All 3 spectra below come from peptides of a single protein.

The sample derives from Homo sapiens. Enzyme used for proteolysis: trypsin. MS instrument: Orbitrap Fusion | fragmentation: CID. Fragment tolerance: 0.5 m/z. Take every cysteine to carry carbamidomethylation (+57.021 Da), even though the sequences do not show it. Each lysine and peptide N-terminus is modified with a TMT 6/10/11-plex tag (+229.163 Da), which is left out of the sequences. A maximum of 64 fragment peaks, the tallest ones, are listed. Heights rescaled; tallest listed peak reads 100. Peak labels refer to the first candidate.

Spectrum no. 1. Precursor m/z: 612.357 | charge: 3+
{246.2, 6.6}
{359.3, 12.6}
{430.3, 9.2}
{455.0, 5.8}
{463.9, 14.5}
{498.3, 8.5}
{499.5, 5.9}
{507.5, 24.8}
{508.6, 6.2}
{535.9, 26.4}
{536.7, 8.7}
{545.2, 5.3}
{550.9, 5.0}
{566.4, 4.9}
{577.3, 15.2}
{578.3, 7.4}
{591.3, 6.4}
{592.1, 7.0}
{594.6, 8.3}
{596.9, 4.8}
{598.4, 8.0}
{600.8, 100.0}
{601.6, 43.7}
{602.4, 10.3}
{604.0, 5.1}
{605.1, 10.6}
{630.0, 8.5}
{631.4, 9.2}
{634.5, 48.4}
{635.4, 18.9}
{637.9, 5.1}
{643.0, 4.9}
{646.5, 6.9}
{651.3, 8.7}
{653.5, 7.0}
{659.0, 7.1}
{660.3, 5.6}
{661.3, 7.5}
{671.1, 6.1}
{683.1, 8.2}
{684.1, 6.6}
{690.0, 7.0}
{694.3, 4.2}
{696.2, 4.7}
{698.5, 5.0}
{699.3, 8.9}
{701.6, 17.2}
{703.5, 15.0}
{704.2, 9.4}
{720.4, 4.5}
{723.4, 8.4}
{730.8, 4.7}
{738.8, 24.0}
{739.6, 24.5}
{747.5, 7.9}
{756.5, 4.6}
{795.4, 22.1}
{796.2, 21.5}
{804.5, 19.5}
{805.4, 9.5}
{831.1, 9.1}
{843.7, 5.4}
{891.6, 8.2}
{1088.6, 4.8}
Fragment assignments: 246.2 is y2, 359.3 is y3, 430.3 is y4, 577.3 is y5, 634.5 is y6, 747.5 is y7, 804.5 is y8, 891.6 is y9, 598.4 is b4, 699.3 is b5, 756.5 is b6, 1088.6 is b10, 630.0 is b12++, 703.5 is b13++, 738.8 is b14++, 795.4 is b15++, 831.1 is b16++, 463.9 is b8-H2O++, 507.5 is b9-H2O++, 535.9 is b10-H2O++, 578.3 is y5 13C, 635.4 is y6 13C, 805.4 is y8 13C
Peptide call: VAVVTGSTSGIGFAIAR - 99%

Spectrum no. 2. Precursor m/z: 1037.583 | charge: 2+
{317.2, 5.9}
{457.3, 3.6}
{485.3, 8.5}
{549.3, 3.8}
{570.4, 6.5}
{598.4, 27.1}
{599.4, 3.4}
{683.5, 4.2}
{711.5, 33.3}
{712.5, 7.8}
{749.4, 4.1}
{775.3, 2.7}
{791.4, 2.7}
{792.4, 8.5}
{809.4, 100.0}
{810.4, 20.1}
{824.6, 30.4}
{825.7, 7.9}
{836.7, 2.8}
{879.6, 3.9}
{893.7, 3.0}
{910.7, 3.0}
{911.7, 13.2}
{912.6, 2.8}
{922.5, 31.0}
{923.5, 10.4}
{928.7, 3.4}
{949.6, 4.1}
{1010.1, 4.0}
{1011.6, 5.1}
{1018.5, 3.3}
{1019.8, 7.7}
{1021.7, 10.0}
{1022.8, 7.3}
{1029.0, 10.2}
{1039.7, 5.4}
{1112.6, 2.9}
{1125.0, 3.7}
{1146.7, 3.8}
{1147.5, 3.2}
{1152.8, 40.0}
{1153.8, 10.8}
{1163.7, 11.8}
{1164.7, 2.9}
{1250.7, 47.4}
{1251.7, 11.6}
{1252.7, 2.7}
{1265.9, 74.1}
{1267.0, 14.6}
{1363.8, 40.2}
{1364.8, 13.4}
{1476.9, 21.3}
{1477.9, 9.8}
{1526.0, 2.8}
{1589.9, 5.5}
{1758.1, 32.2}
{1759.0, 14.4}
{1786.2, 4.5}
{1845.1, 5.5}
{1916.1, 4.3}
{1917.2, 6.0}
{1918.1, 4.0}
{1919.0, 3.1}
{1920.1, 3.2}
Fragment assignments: 549.3 is y4, 809.4 is y6, 922.5 is y7, 1163.7 is y9, 1250.7 is y10, 1363.8 is y11, 1476.9 is y12, 1589.9 is y13, 1758.1 is y15, 879.6 is y15++, 317.2 is b1, 485.3 is b3, 598.4 is b4, 711.5 is b5, 824.6 is b6, 911.7 is b7, 1039.7 is b8, 1152.8 is b9, 1265.9 is b10, 1526.0 is b12, 1786.2 is b14, 791.4 is y6-H2O, 792.4 is y6-NH3, 1146.7 is y9-NH3, 893.7 is b7-H2O, 1021.7 is b8-H2O, 457.3 is a3, 570.4 is a4, 683.5 is a5, 599.4 is b4 13C, 810.4 is y6 13C, 825.7 is b6 13C, 912.6 is b7 13C, 923.5 is y7 13C, 1147.5 is y9-NH3 13C, 1153.8 is b9 13C, 1164.7 is y9 13C, 1251.7 is y10 13C, 1267.0 is b10 13C, 1364.8 is y11 13C, 1477.9 is y12 13C, 1759.0 is y15 13C
Peptide call: SPALLLSQLLPYMENR - 99%

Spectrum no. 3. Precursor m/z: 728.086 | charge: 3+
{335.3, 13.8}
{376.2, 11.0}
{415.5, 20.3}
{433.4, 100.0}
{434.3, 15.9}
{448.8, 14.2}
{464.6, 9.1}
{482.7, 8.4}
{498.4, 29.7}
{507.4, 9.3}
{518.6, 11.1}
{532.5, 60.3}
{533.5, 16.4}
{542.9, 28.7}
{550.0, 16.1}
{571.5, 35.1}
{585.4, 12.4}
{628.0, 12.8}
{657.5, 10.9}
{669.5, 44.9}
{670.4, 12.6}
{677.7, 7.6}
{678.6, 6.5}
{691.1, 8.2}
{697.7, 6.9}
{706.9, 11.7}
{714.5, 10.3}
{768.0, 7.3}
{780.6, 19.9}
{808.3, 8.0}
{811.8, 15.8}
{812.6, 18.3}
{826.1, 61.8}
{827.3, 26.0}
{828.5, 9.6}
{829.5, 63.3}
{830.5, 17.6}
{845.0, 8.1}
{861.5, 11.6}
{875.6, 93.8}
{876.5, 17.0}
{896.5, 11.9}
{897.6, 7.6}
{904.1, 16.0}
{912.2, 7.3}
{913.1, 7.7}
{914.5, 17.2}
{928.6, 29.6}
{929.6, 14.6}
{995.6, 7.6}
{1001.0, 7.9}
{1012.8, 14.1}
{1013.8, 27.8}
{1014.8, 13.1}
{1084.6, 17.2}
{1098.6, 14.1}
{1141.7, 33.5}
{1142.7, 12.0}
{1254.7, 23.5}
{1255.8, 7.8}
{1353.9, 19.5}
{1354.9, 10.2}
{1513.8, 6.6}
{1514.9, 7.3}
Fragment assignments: 376.2 is y1, 433.4 is y2, 532.5 is y3, 669.5 is y4, 335.3 is y4++, 829.5 is y5, 928.6 is y6, 1098.6 is y8, 550.0 is y8++, 585.4 is y9++, 657.5 is b4, 714.5 is b5, 914.5 is b7, 1013.8 is b8, 507.4 is b8++, 1084.6 is b9, 542.9 is b9++, 1141.7 is b10, 571.5 is b10++, 1254.7 is b11, 628.0 is b11++, 1353.9 is b12, 677.7 is b12++, 1513.8 is b13, 826.1 is b14++, 875.6 is b15++, 904.1 is b16++, 896.5 is b7-H2O, 995.6 is b8-H2O, 498.4 is b8-H2O++, 434.3 is y2 13C, 533.5 is y3 13C, 670.4 is y4 13C, 830.5 is y5 13C, 929.6 is y6 13C, 1014.8 is b8 13C, 1142.7 is b10 13C, 1255.8 is b11 13C, 1354.9 is b12 13C, 1514.9 is b13 13C
Peptide call: LQGEGLSVAGIVCHVGK - 99%

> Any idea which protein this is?
Dehydrogenase/reductase SDR family member 2, mitochondrial (DHRS2, Q13268).

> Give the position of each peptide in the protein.
VAVVTGSTSGIGFAIAR (38-54), LQGEGLSVAGIVCHVGK (80-96), SPALLLSQLLPYMENR (148-163).

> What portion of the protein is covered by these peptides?
Residue count: 50 covered of 280 total (18%).